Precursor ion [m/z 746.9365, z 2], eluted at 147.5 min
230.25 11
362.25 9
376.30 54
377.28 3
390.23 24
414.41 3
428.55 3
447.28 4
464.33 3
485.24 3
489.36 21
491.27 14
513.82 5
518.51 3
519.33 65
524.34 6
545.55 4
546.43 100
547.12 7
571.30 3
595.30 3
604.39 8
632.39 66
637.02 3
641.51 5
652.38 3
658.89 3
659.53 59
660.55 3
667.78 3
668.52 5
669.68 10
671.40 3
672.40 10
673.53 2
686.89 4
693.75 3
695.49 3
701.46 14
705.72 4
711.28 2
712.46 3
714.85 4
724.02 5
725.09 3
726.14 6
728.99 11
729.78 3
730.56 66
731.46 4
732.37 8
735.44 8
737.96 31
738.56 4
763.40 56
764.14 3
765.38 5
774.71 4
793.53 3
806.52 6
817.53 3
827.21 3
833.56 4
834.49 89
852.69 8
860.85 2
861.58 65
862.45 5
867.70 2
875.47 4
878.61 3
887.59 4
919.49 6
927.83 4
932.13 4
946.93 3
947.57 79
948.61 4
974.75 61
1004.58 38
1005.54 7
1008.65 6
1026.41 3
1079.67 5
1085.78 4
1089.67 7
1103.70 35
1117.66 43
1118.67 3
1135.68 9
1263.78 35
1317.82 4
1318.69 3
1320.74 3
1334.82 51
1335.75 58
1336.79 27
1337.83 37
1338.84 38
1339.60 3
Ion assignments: a1 (362.25); y1 (376.30); y1+i (377.28); b1 (390.23); y2 (489.36); a2 (491.27); b2 (519.33); y3 (546.43); a3 (604.39); b3 (632.39); y4-H2O (641.51); y4 (659.53); y4+i (660.55); y5 (730.56); y5+i (731.46); a4 (735.44); prec-H2O²⁺ (737.96); b4 (763.40); b5 (834.49); y6 (861.58); y6+i (862.45); b6 (947.57); b6+i (948.61); y7 (974.75); b7 (1004.58); b7+i (1005.54); y8-H2O (1085.78); a8 (1089.67); y8 (1103.70); b8 (1117.66); b8+i (1118.67)
Sequence: (tmt)-C(cam)ELMALGLK(tmt)
Match confidence: 0.99
Modifications: a TMT 6/10/11-plex tag on the N-terminus, carbamidomethylation on C1 and a TMT 6/10/11-plex tag on K9; Molecular formula: C60[13C]8H119N13[15N]2O17S2; Explained intensity: 66%; Backbone bonds with an ion: 8 of 8; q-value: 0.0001; Precursor neutral mass: 1491.858 Da; Order not shown by the fragments: none

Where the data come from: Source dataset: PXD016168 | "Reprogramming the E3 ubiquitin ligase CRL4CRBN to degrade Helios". organism=Homo sapiens. Recorded for this sample: run type: fraction series; strain: Jurkat; material: cells; health: T-cell acute lymphoblastic leukemia cell line; time: 4 hours; tmt channels: vehicle (DMSO) x3, ALV1 1 µM, ALV2 1 µM; fraction: 10. Digest: trypsin. The instrument in this experiment was Orbitrap Fusion Lumos; ions were fragmented by CID. MS2 resolution: low (0.5 m/z tolerance).